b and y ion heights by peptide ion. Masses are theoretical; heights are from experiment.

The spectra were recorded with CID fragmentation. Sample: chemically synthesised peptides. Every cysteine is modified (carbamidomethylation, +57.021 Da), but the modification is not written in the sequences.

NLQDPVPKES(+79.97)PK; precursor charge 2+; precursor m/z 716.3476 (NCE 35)
(244.17 30) "y2+"
(356.19 20) "b3+"
(411.16 10) "y3+"
(471.22 60) "b4+"
(481.24 10) "y8++"
(594.77 70) "b10++"
(602.78 10) "y10++"
(659.33 20) "y11++"
(667.34 999) "b6+"
(765.35 120) "y6+"
(864.42 10) "y7+"
(961.48 130) "y8+"
(1076.50 20) "y9+"
(1188.53 10) "b10+"

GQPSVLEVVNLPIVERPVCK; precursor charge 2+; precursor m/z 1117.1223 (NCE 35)
(469.24 10) "b5+"
(503.26 50) "y4+"
(582.32 30) "b6+"
(659.37 110) "y5+"
(711.37 30) "b7+"
(712.41 20) "y12++"
(761.94 10) "y13++"
(788.41 120) "y6+"
(810.44 90) "b8+"
(826.46 20) "y14++"
(883.01 100) "y15++"
(887.48 150) "y7+"
(909.50 80) "b9+"
(932.54 30) "y16++"
(976.06 10) "y17++"
(1000.56 30) "y8+"
(1023.55 40) "b10+"
(1024.58 959) "y18++"
(1044.07 20) "b19++"
(1097.61 999) "y9+"
(1136.63 120) "b11+"
(1210.70 200) "y10+"
(1324.74 440) "y11+"
(1346.77 30) "b13+"
(1423.81 370) "y12+"
(1445.84 40) "b14+"
(1522.88 200) "y13+"
(1574.88 40) "b15+"
(1651.92 120) "y14+"
(1730.98 40) "b16+"
(1765.00 80) "y15+"
(1864.07 10) "y16+"

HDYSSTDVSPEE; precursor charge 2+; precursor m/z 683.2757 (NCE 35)
(277.10 20) "y2+"
(374.16 470) "y3+"
(461.19 709) "y4+"
(503.19 10) "b4+"
(560.26 50) "y5+"
(590.22 30) "b5+"
(609.75 20) "b11++"
(675.28 20) "y6+"
(691.27 10) "b6+"
(776.33 20) "y7+"
(806.30 50) "b7+"
(863.36 10) "y8+"
(905.36 999) "b8+"
(950.39 10) "y9+"
(992.40 749) "b9+"
(1089.45 10) "b10+"
(1218.49 40) "b11+"

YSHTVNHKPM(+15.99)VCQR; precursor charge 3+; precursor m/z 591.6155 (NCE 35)
(251.10 42) "b2+"
(351.66 42) "b6++"
(388.16 153) "b3+"
(403.69 596) "y6++"
(420.19 14) "b7++"
(463.21 55) "y3+"
(467.73 347) "y7++"
(484.24 527) "b8++"
(489.21 97) "b4+"
(532.77 42) "b9++"
(536.26 153) "y8++"
(562.28 97) "y4+"
(642.82 333) "y10++"
(655.82 28) "b11++"
(693.34 887) "y11++"
(702.32 42) "b6+"
(709.31 28) "y5+"
(761.87 222) "y12++"
(799.86 28) "b13++"
(805.39 42) "y13++"
(806.36 999) "y6+"
(839.38 125) "b7+"
(934.46 42) "y7+"
(967.47 166) "b8+"

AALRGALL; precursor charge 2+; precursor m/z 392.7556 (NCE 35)
(132.10 230) "y1+"
(143.08 30) "b2+"
(245.19 200) "y2+"
(270.67 30) "b6++"
(321.72 40) "y6++"
(327.21 200) "b7++"
(357.24 50) "y7++"
(373.24 50) "y4+"
(412.27 80) "b4+"
(469.29 20) "b5+"
(529.35 30) "y5+"
(540.33 240) "b6+"
(642.43 190) "y6+"
(653.41 999) "b7+"

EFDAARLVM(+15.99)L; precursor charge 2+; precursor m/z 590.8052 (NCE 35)
(277.12 20) "b2+"
(279.14 360) "y2+"
(324.20 70) "y5++"
(359.72 30) "y6++"
(378.21 90) "y3+"
(395.24 300) "y7++"
(451.74 30) "b8++"
(463.18 30) "b4+"
(491.29 50) "y4+"
(525.26 999) "b9++"
(526.28 20) "y9++"
(534.22 40) "b5+"
(647.39 70) "y5+"
(690.32 20) "b6+"
(718.43 80) "y6+"
(789.47 40) "y7+"
(803.40 30) "b7+"
(902.47 360) "b8+"
(904.49 80) "y8+"
(1049.51 20) "b9+"

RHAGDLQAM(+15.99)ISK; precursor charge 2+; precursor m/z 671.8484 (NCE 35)
(234.14 168) "y2+"
(294.17 63) "b2+"
(347.23 168) "y3+"
(365.20 42) "b3+"
(389.70 95) "b7++"
(422.23 32) "b4+"
(425.22 337) "b8++"
(489.75 53) "y9++"
(494.26 74) "y4+"
(498.74 494) "b9++"
(525.27 21) "y10++"
(537.25 999) "b5+"
(555.28 252) "b10++"
(565.30 147) "y5+"
(593.80 95) "y11++"
(598.80 242) "b11++"
(650.34 252) "b6+"
(693.36 42) "y6+"
(778.40 294) "b7+"
(806.44 641) "y7+"
(849.43 273) "b8+"
(921.47 11) "y8+"
(978.49 42) "y9+"
(996.47 242) "b9+"
(1049.53 63) "y10+"
(1109.55 284) "b10+"
(1186.59 158) "y11+"
(1196.58 105) "b11+"

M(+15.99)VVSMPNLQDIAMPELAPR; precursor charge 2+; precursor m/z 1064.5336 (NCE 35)
(343.21 40) "y3+"
(346.18 60) "b3+"
(433.21 20) "b4+"
(456.29 70) "y4+"
(564.25 30) "b5+"
(585.34 20) "y5+"
(682.39 999) "y6+"
(775.35 30) "b7+"
(782.91 60) "y14++"
(813.43 260) "y7+"
(848.43 30) "y15++"
(884.47 280) "y8+"
(888.43 60) "b8+"
(891.95 20) "y16++"
(941.48 60) "y17++"
(991.02 10) "y18++"
(997.55 70) "y9+"
(1016.49 20) "b9+"
(1112.58 130) "y10+"
(1131.52 40) "b10+"
(1240.64 110) "y11+"
(1244.60 120) "b11+"
(1315.64 170) "b12+"
(1353.72 20) "y12+"
(1446.68 390) "b13+"
(1467.76 40) "y13+"
(1564.82 649) "y14+"
(1672.77 10) "b15+"
(1695.86 40) "y15+"
(1782.89 80) "y16+"
(1785.86 50) "b16+"
(1856.90 60) "b17+"

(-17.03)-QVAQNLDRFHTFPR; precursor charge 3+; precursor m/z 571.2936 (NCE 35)
(175.12 70) "y1+"
(211.11 20) "b2+"
(272.17 50) "y2+"
(282.14 90) "b3+"
(329.18 50) "y5++"
(402.71 20) "y6++"
(410.20 60) "b4+"
(419.24 120) "y3+"
(454.73 30) "b8++"
(480.76 659) "y7++"
(520.29 529) "y4+"
(524.25 100) "b5+"
(528.27 40) "b9++"
(538.28 400) "y8++"
(594.82 370) "y9++"
(596.80 80) "b10++"
(637.33 110) "b6+"
(647.32 120) "b11++"
(651.84 999) "y10++"
(657.35 130) "y5+"
(715.87 200) "y11++"
(720.85 20) "b12++"
(751.39 170) "y12++"
(752.36 70) "b7+"
(769.38 10) "b13++"
(804.42 40) "y6+"
(908.46 50) "b8+"
(1055.53 110) "b9+"

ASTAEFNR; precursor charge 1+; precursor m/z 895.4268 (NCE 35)
(289.16 30) "y2+"
(331.16 40) "b4+"
(436.23 999) "y3+"
(460.20 90) "b5+"
(565.27 80) "y4+"
(607.27 60) "b6+"
(636.31 250) "y5+"
(721.32 130) "b7+"
(737.36 240) "y6+"
(824.39 90) "y7+"

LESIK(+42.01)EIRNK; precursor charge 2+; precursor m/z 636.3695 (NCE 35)
(243.13 110) "b2+"
(261.16 60) "y2+"
(330.17 80) "b3+"
(371.70 20) "b6++"
(415.25 80) "y6++"
(417.26 240) "y3+"
(428.24 10) "b7++"
(443.25 10) "b4+"
(471.79 110) "y7++"
(506.30 60) "b8++"
(515.31 999) "y8++"
(530.34 210) "y4+"
(563.32 20) "b9++"
(579.83 170) "y9++"
(613.36 40) "b5+"
(659.38 260) "y5+"
(742.40 40) "b6+"
(829.49 450) "y6+"
(855.48 30) "b7+"
(942.57 70) "y7+"
(1011.58 200) "b8+"
(1029.61 250) "y8+"
(1125.63 80) "b9+"

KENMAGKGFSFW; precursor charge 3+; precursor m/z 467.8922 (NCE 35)
(205.10 130) "y1+"
(287.64 10) "b5++"
(450.22 20) "y8++"
(482.24 30) "b9++"
(503.23 20) "b4+"
(525.76 20) "b10++"
(574.27 20) "b5+"
(599.29 999) "b11++"
(828.40 10) "y7+"

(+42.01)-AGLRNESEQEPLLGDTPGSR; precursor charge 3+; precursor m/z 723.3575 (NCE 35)
(284.16 20) "b3+"
(316.65 10) "y6++"
(319.17 10) "y3+"
(401.71 30) "y8++"
(416.23 200) "y4+"
(440.26 50) "b4+"
(450.21 20) "b8++"
(458.25 20) "y9++"
(506.77 300) "y10++"
(514.24 40) "b9++"
(517.27 110) "y5+"
(554.30 30) "b5+"
(571.30 50) "y11++"
(578.77 230) "b10++"
(627.29 330) "b11++"
(632.30 160) "y6+"
(635.33 30) "y12++"
(683.35 460) "b6+"
(689.32 999) "y7+"
(699.85 60) "y13++"
(740.38 849) "b13++"
(743.36 10) "y14++"
(768.89 130) "b14++"
(770.38 70) "b7+"
(802.41 170) "y8+"
(826.40 60) "b15++"
(864.91 10) "y16++"
(876.92 659) "b16++"
(899.42 140) "b8+"
(915.49 30) "y9+"
(925.45 20) "b17++"
(942.96 50) "y17++"
(953.96 20) "b18++"
(997.48 20) "b19++"
(999.50 10) "y18++"
(1012.54 190) "y10+"
(1027.48 100) "b9+"
(1141.58 10) "y11+"
(1156.52 430) "b10+"
(1366.66 60) "b12+"

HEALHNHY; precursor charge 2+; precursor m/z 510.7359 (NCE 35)
(182.08 20) "y1+"
(226.12 10) "b4++"
(267.11 320) "b2+"
(285.62 20) "y4++"
(319.14 140) "y2+"
(338.15 40) "b3+"
(342.17 20) "y5++"
(351.67 60) "b6++"
(420.20 999) "b7++"
(433.18 320) "y3+"
(442.21 150) "y7++"
(451.23 190) "b4+"
(570.24 120) "y4+"
(588.29 160) "b5+"
(683.33 90) "y5+"
(702.33 140) "b6+"
(754.36 470) "y6+"
(839.39 50) "b7+"
(883.41 210) "y7+"